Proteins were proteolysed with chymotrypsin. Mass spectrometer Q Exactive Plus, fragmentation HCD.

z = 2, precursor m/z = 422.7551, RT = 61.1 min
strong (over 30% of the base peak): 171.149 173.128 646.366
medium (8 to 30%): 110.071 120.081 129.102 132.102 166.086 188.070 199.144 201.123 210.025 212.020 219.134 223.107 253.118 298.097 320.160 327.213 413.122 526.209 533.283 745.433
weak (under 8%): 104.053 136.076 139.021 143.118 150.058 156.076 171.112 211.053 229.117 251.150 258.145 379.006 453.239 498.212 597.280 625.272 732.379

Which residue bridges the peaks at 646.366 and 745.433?
That is a gap of 99.067, so it matches valine (V) (residue mass 99.068).

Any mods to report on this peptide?
No reportable modification.

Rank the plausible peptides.
VVLGRPGF (secure, 99%)

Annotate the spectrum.
immonium F (120.081), int(LG-CO) (143.118), y1+ (166.086), int(LG) (171.112), a2+ (171.149), b2+ (199.144), y2+ (223.107), y3+ (320.160), int(LGR) (327.213), y5+ (533.283), y6+ (646.366), y7+ (745.433)

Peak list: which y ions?
y1, y2, y3, y5, y6 and y7.